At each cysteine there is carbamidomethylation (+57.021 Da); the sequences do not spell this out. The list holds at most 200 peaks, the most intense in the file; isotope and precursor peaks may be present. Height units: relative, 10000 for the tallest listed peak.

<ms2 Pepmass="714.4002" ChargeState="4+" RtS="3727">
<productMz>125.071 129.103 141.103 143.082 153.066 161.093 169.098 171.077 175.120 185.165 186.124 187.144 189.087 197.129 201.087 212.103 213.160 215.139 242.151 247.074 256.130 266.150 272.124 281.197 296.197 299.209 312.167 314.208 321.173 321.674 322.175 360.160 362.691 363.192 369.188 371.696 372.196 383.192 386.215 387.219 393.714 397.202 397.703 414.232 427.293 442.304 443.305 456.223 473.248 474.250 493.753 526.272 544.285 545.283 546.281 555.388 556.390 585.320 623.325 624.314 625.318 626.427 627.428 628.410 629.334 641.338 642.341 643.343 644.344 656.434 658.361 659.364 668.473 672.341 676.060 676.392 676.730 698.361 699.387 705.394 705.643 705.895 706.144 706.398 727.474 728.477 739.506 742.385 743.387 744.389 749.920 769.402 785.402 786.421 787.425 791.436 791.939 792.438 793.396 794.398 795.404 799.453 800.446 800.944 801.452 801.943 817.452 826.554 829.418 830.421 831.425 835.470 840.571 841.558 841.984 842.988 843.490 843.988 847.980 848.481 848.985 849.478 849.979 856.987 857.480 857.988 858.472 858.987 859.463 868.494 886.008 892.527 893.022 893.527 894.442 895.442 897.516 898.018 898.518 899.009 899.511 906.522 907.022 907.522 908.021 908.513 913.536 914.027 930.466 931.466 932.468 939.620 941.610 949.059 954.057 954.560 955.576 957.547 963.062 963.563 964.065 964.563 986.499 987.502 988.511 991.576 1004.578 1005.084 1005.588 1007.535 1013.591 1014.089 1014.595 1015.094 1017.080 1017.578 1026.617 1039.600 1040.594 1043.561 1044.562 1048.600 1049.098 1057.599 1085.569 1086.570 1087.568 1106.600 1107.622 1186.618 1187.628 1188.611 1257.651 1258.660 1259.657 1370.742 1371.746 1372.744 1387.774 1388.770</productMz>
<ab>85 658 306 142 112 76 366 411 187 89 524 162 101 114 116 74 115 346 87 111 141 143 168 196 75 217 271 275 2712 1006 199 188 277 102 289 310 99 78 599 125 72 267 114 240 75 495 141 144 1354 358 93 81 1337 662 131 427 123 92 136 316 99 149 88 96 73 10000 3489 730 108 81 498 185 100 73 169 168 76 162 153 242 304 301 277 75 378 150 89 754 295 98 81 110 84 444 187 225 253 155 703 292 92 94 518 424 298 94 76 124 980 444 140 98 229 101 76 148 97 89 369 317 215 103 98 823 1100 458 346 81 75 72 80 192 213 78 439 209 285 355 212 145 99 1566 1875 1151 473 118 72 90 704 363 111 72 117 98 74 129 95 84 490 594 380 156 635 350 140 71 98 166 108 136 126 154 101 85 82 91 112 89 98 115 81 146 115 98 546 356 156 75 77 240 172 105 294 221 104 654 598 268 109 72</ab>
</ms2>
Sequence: GKIDMLQAEVTALKTLVITSTPASPNR
Confidence: near certain
Mods: none; Elemental formula: C124H216N34O40S; Calculated mass: 2853.5634 Da; Precursor error: +2.9 ppm; Neutral mass: 2853.572 Da; Stretches of unproven order: G1-K2, M5-L6, A8-E9, P25-N26
Fragment assignments: 141.10 -> b3-H2O++, 161.09 -> int. TS-CO, 169.10 -> b2-NH3+, 171.08 -> int. TS-H2O, 175.12 -> y1+, 185.17 -> int. LV-CO, 186.12 -> b2+, 187.14 -> int. TL-CO, 189.09 -> int. TS, 197.13 -> int. TL-H2O, 201.09 -> int. AE, 212.10 -> int. PN, 213.16 -> int. LV, 215.14 -> int. TL, 242.15 -> int. LQ, 247.07 -> int. DM, 256.13 -> int. PAS, 281.20 -> b3-H2O+, 296.20 -> int. TLV-H2O, 299.21 -> b3+, 312.17 -> y6-H2O++, 314.21 -> int. TLV, 321.17 -> y6++, 321.67 -> y6++ isotope, 322.18 -> y6++ 2nd isotope, 360.16 -> int. IDM, 362.69 -> y7-H2O++, 363.19 -> y7-H2O++ isotope, 369.19 -> y3-NH3+, 371.70 -> y7++, 372.20 -> y7++ isotope, 386.22 -> y3+, 387.22 -> y3+ isotope, 393.71 -> b7++, 414.23 -> b4+, 427.29 -> int. TLVI, 442.30 -> int. KTLV, 443.31 -> int. KTLV isotope, 456.22 -> y4-NH3+, 473.25 -> y4+, 474.25 -> y4+ isotope, 493.75 -> b9++, 526.27 -> y5-H2O+, 544.29 -> y5+, 623.33 -> y6-H2O+, 624.31 -> y6-NH3+, 625.32 -> y6-NH3+ isotope, 629.33 -> b12++, 641.34 -> y6+, 642.34 -> y6+ isotope, 643.34 -> y6+ 2nd isotope, 644.34 -> y6+ 3rd isotope, 658.36 -> b6+, 659.36 -> b6+ isotope, 676.06 -> b19+++, 676.39 -> b19+++ isotope, 676.73 -> b19+++ 2nd isotope, 742.39 -> y7+, 743.39 -> y7+ isotope, 744.39 -> y7+ 2nd isotope, 749.92 -> b14++, 786.42 -> b7+, 787.43 -> b7+ isotope, 791.44 -> b15-H2O++, 791.94 -> b15-H2O++ isotope, 792.44 -> b15-H2O++ 2nd isotope, 800.45 -> b15++, 800.94 -> b15++ isotope, 801.45 -> b15++ 2nd isotope, 829.42 -> y8+, 830.42 -> y8+ isotope, 831.43 -> y8+ 2nd isotope, 847.98 -> b16-H2O++, 848.48 -> b16-H2O++ isotope, 848.99 -> b16-H2O++ 2nd isotope, 856.99 -> b16++, 897.52 -> b17-H2O++, 898.02 -> b17-H2O++ isotope, 898.52 -> b17-H2O++ 2nd isotope, 906.52 -> b17++, 907.02 -> b17++ isotope, 907.52 -> b17++ 2nd isotope, 908.02 -> b17++ 3rd isotope, 930.47 -> y9+, 931.47 -> y9+ isotope, 932.47 -> y9+ 2nd isotope, 954.06 -> b18-H2O++, 954.56 -> b18-H2O++ isotope, 963.06 -> b18++, 963.56 -> b18++ isotope, 964.07 -> b18++ 2nd isotope, 964.56 -> b18++ 3rd isotope, 986.50 -> b9+, 987.50 -> b9+ isotope, 988.51 -> b9+ 2nd isotope, 1004.58 -> b19-H2O++, 1005.08 -> b19-H2O++ isotope, 1005.59 -> b19-H2O++ 2nd isotope, 1013.59 -> b19++, 1014.09 -> b19++ isotope, 1014.60 -> b19++ 2nd isotope, 1015.09 -> b19++ 3rd isotope, 1085.57 -> b10+, 1086.57 -> b10+ isotope, 1087.57 -> b10+ 2nd isotope, 1107.62 -> b21++, 1186.62 -> b11+, 1187.63 -> b11+ isotope, 1257.65 -> b12+, 1258.66 -> b12+ isotope, 1259.66 -> b12+ 2nd isotope, 1370.74 -> b13+, 1371.75 -> b13+ isotope, 1372.74 -> b13+ 2nd isotope

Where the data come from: Source species: Homo sapiens. The digesting enzyme was trypsin. Fragment ions were generated by HCD.